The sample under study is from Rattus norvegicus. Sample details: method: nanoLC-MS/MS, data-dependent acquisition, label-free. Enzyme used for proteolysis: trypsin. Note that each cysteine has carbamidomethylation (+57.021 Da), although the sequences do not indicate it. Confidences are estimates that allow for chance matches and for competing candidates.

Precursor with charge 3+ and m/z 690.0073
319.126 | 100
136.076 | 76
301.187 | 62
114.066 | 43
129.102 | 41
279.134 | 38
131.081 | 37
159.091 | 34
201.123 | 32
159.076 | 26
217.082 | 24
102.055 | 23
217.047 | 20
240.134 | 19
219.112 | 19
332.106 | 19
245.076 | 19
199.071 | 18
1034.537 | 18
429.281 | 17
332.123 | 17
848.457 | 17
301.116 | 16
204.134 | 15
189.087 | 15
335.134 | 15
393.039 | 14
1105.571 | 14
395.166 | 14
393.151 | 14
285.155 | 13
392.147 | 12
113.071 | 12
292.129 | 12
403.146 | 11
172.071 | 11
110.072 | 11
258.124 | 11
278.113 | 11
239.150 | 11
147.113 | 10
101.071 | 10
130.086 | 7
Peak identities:
147.11  y1
204.13  y2
301.19  y3
429.28  y4
848.46  y7
1034.54  y8
1105.57  y9
159.08  b2
403.15  b4
129.10  y1-H2O
130.09  y1-NH3
131.08  a2
285.16  internal NGL
332.11  internal SED
335.13  internal YNG
101.07  imm. Q
102.06  imm. E
136.08  imm. Y
159.09  imm. W
Best hit: ASEDIYNGLAWYQQKPGK (very high, 99%)
PTMs: none; Cleavages seen: 9 of 17; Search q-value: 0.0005; Precursor neutral mass: 2067.000 Da; Stretches of unproven order: A1-S2, E3-D4, I5-L9, Y12-Q14